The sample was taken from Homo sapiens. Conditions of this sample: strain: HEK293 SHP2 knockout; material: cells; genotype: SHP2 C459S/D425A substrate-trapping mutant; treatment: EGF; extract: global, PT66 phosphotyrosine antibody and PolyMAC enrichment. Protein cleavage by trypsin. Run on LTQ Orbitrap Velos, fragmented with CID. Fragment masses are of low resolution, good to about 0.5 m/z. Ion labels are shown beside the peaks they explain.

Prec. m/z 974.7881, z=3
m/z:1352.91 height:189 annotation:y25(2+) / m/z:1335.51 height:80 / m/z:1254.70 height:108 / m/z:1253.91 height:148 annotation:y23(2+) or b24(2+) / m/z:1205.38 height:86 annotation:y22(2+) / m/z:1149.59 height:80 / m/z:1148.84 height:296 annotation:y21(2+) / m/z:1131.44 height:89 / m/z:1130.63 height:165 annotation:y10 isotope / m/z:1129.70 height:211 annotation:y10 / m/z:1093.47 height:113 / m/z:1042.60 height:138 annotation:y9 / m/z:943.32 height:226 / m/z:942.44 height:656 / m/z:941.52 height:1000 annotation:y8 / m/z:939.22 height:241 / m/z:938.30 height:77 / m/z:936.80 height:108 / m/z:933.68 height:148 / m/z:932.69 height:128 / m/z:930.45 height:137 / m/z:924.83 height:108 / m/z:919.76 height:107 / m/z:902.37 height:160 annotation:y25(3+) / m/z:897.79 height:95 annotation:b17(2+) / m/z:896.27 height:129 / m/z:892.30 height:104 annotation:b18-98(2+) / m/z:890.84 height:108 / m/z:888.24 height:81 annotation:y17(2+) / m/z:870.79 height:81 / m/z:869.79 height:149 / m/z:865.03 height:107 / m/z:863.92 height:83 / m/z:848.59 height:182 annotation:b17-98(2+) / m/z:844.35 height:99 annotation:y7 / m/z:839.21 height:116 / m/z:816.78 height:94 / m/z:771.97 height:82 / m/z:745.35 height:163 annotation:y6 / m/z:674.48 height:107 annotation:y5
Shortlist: {"M(ox)APTPIPTRS(ph)PSDSSTASTPVAEQIER": 0.25, "M(ox)APTPIPTRSPSDSS(ph)TASTPVAEQIER": 0.15, "M(ox)APTPIPTRSPSDS(ph)STASTPVAEQIER": 0.15, "M(ox)APTPIPTRSPS(ph)DSSTASTPVAEQIER": 0.15}
Measured neutral mass: 2921.342 Da